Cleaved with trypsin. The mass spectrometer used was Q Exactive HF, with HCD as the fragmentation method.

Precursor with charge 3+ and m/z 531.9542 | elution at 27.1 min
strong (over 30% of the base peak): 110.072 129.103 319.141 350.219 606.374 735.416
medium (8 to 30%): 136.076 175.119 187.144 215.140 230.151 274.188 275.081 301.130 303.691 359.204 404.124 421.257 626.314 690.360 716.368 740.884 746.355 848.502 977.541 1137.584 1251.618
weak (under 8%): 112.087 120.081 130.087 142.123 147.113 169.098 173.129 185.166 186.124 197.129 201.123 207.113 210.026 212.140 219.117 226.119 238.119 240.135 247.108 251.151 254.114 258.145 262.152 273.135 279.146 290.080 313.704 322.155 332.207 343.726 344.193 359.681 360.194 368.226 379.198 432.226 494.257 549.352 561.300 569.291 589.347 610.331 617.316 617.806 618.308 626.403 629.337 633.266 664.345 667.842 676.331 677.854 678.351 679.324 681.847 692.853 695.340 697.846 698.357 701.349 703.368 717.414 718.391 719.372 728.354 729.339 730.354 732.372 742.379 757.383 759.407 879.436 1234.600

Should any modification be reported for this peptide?
Reportable modification: yes; carbamidomethylation on C5.

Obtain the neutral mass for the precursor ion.
It is 1592.841 Da, since (m/z − 1.00728) × 3 gives that value.

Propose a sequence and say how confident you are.
1. ITKNC(+57.02)EIEGKFVR (confidence 0.99)

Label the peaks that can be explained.
175.119 -> y1+ +R; 274.188 -> y2+ +V; 421.257 -> y3+ +F; 549.352 -> y4+ +K; 606.374 -> y5+ +G; 303.691 -> y5++; 735.416 -> y6+ +E; 848.502 -> y7+ +I; 977.541 -> y8+ +E; 1137.584 -> y9+ +C(+57.02); 569.291 -> y9++; 1251.618 -> y10+ +N; 626.314 -> y10++; 690.360 -> y11++ +K; 740.884 -> y12++ +T; 494.257 -> y12+++; 215.140 -> b2+ +IT; 746.355 -> b6+; 589.347 -> y5-NH3+; 718.391 -> y6-NH3+; 359.204 -> y6-H2O++; 1234.600 -> y10-NH3+; 617.806 -> y10-NH3++; 681.847 -> y11-NH3++; 732.372 -> y12-NH3++; 197.129 -> b2-H2O+; 187.144 -> a2+; 186.124 -> int GK; 212.140 -> int TK-H2O; 230.151 -> int TK; 275.081 -> int NC(+57.02); 290.080 -> int C(+57.02)E; 344.193 -> int TKN; 404.124 -> int NC(+57.02)E; 112.087 -> imm R-NH3; 120.081 -> imm F; 618.308 -> y10-NH3++ isotope